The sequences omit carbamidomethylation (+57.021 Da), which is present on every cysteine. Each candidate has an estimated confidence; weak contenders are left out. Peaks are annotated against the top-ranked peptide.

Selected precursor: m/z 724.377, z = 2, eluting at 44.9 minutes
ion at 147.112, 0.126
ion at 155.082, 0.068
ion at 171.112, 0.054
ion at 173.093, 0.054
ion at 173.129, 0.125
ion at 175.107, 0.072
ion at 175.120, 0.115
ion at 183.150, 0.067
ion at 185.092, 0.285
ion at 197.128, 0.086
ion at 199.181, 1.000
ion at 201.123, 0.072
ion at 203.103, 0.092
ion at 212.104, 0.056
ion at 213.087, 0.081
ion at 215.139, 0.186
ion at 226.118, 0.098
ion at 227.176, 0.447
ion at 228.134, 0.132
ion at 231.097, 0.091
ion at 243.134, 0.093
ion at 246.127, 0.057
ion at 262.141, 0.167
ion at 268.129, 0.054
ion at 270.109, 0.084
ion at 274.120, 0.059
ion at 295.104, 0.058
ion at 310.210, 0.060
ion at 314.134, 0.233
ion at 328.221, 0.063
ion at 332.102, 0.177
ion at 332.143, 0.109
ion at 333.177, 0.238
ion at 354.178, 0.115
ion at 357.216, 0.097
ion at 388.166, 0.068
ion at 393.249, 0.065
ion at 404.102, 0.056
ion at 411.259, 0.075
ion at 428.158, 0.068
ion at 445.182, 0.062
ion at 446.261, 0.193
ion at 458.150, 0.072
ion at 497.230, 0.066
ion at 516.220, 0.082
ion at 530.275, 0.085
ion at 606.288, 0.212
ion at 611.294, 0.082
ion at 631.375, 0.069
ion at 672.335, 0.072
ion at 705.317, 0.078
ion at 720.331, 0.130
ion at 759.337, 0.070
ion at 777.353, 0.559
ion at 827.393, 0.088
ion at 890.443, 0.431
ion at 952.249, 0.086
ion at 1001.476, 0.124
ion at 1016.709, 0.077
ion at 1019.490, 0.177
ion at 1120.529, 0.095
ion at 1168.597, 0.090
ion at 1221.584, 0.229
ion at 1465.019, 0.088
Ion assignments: 147.112 y_1 | 262.141 y_2 | 333.177 y_3 | 446.261 y_4 | 606.288 y_5 | 720.331 y_6 | 777.353 y_7 | 890.443 y_8 | 1019.490 y_9 | 1120.529 y_10 | 1221.584 y_11 | 611.294 y_11^2 | 227.176 b_2 | 328.221 b_3 | 759.337 y_7-H2O | 1001.476 y_9-H2O | 310.210 b_3-H2O | 411.259 b_4-H2O | 1168.597 b_11-H2O | 199.181 a_2 | 171.112 int IG | 175.107 int TT-CO | 185.092 int TT-H2O | 197.128 int IT-H2O | 203.103 int TT | 213.087 int TE-H2O | 215.139 int IT | 231.097 int TE | 243.134 int EI | 246.127 int CL-CO | 274.120 int CL | 314.134 int TTE-H2O | 332.102 int GNC | 332.143 int TTE | 388.166 int NCL
Ranked matches:
  LITTEIGNCLADK (prob. 0.99)
Mods: only the fixed ones; Chemical formula: C61H106N16O22S; Calculated monoisotopic mass: 1446.7388 Da; Explained intensity: 73%; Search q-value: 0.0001; Protein: Heat shock protein 78, mitochondrial (MMYC01_203000, A0A175W7R9); Taxon: Madurella mycetomatis; Precursor neutral mass: 1446.739 Da

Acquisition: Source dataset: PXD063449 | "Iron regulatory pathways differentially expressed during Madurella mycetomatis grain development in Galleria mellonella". The sample material stems from Madurella mycetomatis. Conditions of this sample: strain: MM55; material: mycelia; treatment: iron limitation; time: 7 days; medium: iron-deplete yeast nitrogen base with glucose and glutamine, pH 6.5; extract: SDS lysate, FASP tryptic digest. Peptides were produced with trypsin as the protease. Mass spectrometer: Q Exactive. Fragmentation method: HCD.